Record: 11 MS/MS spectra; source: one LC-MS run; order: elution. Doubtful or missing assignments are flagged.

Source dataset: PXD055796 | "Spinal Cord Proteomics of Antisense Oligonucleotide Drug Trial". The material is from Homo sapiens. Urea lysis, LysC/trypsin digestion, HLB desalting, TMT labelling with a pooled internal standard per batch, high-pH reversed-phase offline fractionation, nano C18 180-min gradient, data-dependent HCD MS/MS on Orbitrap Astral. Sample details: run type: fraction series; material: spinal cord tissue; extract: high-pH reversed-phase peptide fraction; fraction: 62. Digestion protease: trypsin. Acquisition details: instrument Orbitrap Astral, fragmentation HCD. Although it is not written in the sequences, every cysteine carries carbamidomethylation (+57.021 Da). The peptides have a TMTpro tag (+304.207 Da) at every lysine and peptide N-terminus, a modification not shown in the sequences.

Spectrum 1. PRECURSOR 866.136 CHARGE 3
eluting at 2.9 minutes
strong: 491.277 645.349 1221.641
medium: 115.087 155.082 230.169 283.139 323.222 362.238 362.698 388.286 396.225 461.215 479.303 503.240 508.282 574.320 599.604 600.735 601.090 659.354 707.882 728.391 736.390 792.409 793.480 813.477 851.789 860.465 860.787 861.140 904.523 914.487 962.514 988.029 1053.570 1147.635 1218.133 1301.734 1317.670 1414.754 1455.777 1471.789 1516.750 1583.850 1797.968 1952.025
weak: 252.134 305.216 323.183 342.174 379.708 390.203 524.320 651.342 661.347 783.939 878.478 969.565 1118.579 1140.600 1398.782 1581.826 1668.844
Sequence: GEPGPVGVQGPP[Oxidation]GPAGEEGKR, less likely
Explained peaks:
  793.480 y4
  1147.635 y8
  574.320 y8^2+
  659.354 y10^2+
  1414.754 y11
  707.882 y11^2+
  1471.789 y12
  736.390 y12^2+
  1952.025 y17
  1053.570 y19^2+
  362.238 b1
  491.277 b2
  645.349 b4
  904.523 y5-18
  962.514 y6-17
  1581.826 y13-18
  860.465 prec-17^3+
  252.134 internal PGP
  283.139 internal QGP
  342.174 internal GVQG
  305.216 tag ion

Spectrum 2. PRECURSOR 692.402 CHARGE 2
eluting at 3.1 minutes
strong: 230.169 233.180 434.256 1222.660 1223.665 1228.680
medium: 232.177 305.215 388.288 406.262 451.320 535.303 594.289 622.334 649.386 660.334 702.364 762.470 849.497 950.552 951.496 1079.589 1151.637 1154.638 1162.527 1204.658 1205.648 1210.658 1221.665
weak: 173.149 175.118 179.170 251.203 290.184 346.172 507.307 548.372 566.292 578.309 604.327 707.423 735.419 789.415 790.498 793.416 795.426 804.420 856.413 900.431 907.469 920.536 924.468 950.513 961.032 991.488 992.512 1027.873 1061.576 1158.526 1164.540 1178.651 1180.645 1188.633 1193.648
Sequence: ETSLDT[Dehydrated]K, about even; alternatively ETSLD[Dehydrated]TK, less likely
Explained peaks, taking the likeliest candidate:
  451.320 y1
  649.386 y3
  762.470 y4
  849.497 y5
  950.552 y6
  434.256 b1
  535.303 b2
  622.334 b3
  735.419 b4
  604.327 b3-18
  406.262 a1
  507.307 a2
  707.423 a4
  305.215 tag ion

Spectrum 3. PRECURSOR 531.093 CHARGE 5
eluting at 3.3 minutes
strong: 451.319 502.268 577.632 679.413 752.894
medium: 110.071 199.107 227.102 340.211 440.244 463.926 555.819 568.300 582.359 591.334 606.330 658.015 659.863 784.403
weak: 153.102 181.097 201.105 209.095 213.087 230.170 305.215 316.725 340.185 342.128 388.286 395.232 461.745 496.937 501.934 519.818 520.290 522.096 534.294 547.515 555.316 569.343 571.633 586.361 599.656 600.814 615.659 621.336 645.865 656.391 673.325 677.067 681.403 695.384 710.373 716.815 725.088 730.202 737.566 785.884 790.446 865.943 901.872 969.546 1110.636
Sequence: EKEDAHADPEIQPMK via the M+1 peak, almost certain
Explained peaks:
  451.319 y1
  582.359 y2
  679.413 y3
  340.211 y3^2+
  1110.636 b4
  555.819 b4^2+
  591.334 b5^2+
  659.863 b6^2+
  440.244 b6^3+
  695.384 b7^2+
  463.926 b7^3+
  752.894 b8^2+
  502.268 b8^3+
  865.943 b10^2+
  577.632 b10^3+
  658.015 b12^3+
  790.446 y4-17
  199.107 internal PE-28
  213.087 internal DP
  227.102 internal PE
  340.185 internal PEI
  342.128 internal DPE
  110.071 H immonium
  305.215 tag ion

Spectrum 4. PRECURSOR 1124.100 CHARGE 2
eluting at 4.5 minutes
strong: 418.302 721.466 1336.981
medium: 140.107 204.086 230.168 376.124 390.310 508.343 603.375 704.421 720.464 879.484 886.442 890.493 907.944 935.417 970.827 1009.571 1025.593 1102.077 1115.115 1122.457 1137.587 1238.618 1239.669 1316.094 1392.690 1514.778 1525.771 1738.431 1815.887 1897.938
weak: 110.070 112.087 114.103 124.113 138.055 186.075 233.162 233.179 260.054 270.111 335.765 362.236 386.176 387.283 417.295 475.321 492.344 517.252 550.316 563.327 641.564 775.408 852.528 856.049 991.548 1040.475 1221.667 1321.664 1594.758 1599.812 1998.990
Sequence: LGQEFEETTADNRK via the M+1 peak, almost certain
Explained peaks:
  721.466 y3
  1514.778 y10
  886.442 y12^2+
  418.302 b1
  475.321 b2
  603.375 b3
  879.484 b5
  1137.587 b7
  1238.618 b8
  890.493 y5-17
  991.548 y6-17
  1321.664 b9-18
  1392.690 b10-18
  390.310 a1
  386.176 internal DNR
  112.087 R-17 immonium

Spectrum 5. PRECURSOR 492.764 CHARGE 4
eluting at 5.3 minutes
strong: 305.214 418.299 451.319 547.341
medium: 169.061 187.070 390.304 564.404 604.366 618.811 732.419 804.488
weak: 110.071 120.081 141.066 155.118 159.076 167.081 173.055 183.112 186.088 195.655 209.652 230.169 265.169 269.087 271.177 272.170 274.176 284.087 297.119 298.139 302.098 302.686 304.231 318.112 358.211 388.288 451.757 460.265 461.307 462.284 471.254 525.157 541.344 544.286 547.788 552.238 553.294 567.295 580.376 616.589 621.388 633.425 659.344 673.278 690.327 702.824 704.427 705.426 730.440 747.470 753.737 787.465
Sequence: LEGQMGEDGNS[Dehydrated]IK, highly likely
Explained peaks:
  451.319 y1
  564.404 y2
  633.425 y3
  747.470 y4
  804.488 y5
  460.265 y6^2+
  553.294 y8^2+
  618.811 y9^2+
  418.299 b1
  547.341 b2
  604.366 b3
  732.419 b4
  730.440 y4-17
  787.465 y5-17
  544.286 y8-18^2+
  390.304 a1
  704.427 a4
  155.118 internal S[Dehydrated]I-28
  159.076 internal EG-28
  169.061 internal EG-18
  173.055 internal DG
  183.112 internal S[Dehydrated]I
  186.088 internal GQ
  187.070 internal EG
  284.087 internal GED-18
  302.098 internal GED
  318.112 internal MGE
  305.214 tag ion

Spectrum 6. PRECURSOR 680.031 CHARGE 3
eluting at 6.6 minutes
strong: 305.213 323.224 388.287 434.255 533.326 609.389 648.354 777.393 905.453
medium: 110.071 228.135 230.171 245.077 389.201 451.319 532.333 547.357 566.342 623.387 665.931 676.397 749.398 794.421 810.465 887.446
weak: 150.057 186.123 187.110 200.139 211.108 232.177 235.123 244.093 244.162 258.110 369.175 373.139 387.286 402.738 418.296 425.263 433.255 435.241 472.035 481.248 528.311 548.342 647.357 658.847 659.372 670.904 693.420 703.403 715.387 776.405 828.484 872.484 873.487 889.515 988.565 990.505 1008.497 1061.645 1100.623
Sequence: EVDEQMLNVQN[Ammonia-loss]K, about even; alternatively EVDEQMLN[Ammonia-loss]VQNK, less likely; alternatively EVDEQMLNVQ[Ammonia-loss]NK, less likely
Explained peaks, taking the likeliest candidate:
  451.319 y1
  548.342 y2
  676.397 y3
  889.515 y5
  434.255 b1
  533.326 b2
  648.354 b3
  777.393 b4
  905.453 b5
  659.372 y3-17
  872.484 y5-17
  887.446 b5-18
  749.398 a4
  373.139 internal DEQ
  305.213 tag ion
  873.487 y5-17 M+1

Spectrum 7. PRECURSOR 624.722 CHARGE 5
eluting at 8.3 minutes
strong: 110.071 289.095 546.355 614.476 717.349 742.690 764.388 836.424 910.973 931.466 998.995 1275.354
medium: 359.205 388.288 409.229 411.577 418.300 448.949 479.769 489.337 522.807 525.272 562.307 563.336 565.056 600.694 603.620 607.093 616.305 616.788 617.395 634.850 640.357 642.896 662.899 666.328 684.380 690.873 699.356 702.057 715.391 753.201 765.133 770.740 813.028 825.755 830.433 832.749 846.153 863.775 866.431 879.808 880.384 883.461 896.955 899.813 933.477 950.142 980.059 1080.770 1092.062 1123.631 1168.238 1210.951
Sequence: IQIPEEYEGHHVMEPPVITEQSPR, more likely than not
Explained peaks:
  359.205 y3
  616.305 y5
  717.349 y6
  830.433 y7
  562.307 y10^2+
  418.300 b1
  546.355 b2
  998.995 b14^2+
  666.328 b14^3+
  950.142 b22^3+
  110.071 H immonium

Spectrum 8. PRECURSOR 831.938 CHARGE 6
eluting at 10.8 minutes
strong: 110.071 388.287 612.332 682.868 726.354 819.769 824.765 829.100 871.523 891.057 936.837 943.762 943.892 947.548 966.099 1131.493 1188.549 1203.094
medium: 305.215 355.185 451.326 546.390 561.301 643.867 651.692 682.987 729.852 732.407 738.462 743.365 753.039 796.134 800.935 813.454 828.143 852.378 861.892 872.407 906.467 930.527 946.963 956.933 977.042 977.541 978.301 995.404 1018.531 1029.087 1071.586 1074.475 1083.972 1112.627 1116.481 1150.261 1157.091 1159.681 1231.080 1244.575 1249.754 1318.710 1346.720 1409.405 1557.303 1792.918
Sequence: GSYMEVEDN[Deamidated]RSQVETDDLILKPGVVHVIDVDRGEEK via the M+2 peak, about even; alternatively GSYMEVEDNRSQ[Deamidated]VETDDLILKPGVVHVIDVDRGEEK via the M+2 peak, less likely; alternatively GSYMEVEDNRSQVETDDLILKPGVVHVIDVDRGEEK via the M+3 peak, less likely
Explained peaks, taking the likeliest candidate:
  451.326 y1
  682.868 y9^2+
  732.407 y10^2+
  800.935 y11^2+
  977.042 y15^2+
  651.692 y15^3+
  1249.754 y17^2+
  612.332 b3
  743.365 b4
  872.407 b5
  1346.720 y9-18
  956.933 b14-17^2+
  110.071 H immonium
  305.215 tag ion
  977.541 y15^2+ M+1

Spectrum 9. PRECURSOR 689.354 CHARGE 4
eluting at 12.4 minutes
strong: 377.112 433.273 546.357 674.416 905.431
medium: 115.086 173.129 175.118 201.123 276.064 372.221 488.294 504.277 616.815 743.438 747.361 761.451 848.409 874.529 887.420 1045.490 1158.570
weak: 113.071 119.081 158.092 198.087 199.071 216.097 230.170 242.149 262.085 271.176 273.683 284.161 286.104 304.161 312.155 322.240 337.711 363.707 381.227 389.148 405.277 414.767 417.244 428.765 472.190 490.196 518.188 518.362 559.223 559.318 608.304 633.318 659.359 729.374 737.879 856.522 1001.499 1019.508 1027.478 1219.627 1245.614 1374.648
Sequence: QLQSLTCDLESLR[Deamidated]GTNESLER, highly likely
Explained peaks:
  175.118 y1
  304.161 y2
  417.244 y3
  504.277 y4
  633.318 y5
  747.361 y6
  848.409 y7
  905.431 y8
  433.273 b1
  546.357 b2
  674.416 b3
  761.451 b4
  874.529 b5
  158.092 y1-17
  887.420 y8-18
  1045.490 y9-17
  1158.570 y10-17
  1245.614 y11-17
  1374.648 y12-17
  743.438 b4-18
  856.522 b5-18
  405.277 a1
  518.362 a2
  173.129 internal SL-28
  198.087 internal QS-18
  201.123 internal SL
  216.097 internal QS
  242.149 internal LQ
  262.085 internal TC
  271.176 internal LR[Deamidated]
  276.064 internal CD
  377.112 internal TCD
  389.148 internal CDL
  490.196 internal LTCD
  518.188 internal CDLE

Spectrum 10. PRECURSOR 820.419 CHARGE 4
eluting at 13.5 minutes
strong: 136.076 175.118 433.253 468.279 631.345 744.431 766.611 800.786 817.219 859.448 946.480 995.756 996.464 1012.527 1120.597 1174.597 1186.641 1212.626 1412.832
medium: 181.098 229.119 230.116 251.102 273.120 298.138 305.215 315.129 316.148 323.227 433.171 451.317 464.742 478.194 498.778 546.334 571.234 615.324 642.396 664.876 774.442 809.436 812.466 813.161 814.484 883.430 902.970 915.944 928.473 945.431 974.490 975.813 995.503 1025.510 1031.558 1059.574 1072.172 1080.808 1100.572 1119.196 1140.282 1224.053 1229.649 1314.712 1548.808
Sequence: YYLDSLDRIGAADYQPTEQ[Deamidated]DILRTR via the M+1 peak, highly likely
Explained peaks:
  175.118 y1
  1031.558 y8
  1229.649 y10
  615.324 y10^2+
  974.490 y17^2+
  468.279 b1
  631.345 b2
  744.431 b3
  859.448 b4
  946.480 b5
  1059.574 b6
  1174.597 b7
  1212.626 y10-17
  928.473 b5-18
  298.138 internal LDS-18
  315.129 internal GAAD
  316.148 internal LDS
  478.194 internal ADYQ
  136.076 Y immonium
  305.215 tag ion

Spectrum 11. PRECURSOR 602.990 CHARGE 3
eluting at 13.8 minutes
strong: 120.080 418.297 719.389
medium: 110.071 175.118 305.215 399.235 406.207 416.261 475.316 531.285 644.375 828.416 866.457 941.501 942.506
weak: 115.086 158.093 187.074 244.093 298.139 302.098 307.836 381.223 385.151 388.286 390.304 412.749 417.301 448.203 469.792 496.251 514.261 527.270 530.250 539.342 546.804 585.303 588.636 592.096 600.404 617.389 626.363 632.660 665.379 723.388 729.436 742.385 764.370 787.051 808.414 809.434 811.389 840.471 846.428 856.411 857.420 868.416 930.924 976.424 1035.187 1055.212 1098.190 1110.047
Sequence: IGEDFIS[Dehydrated]DLDQLR, about even; alternatively IGEDFISD[Dehydrated]LDQLR, less likely
Explained peaks, taking the likeliest candidate:
  175.118 y1
  416.261 y3
  531.285 y4
  644.375 y5
  828.416 y7
  941.501 y8
  418.297 b1
  475.316 b2
  719.389 b4
  866.457 b5
  158.093 y1-17
  399.235 y3-17
  514.261 y4-17
  626.363 y5-18
  811.389 y7-17
  390.304 a1
  244.093 internal DQ
  298.139 internal IS[Dehydrated]D
  302.098 internal GED
  120.080 F immonium
  305.215 tag ion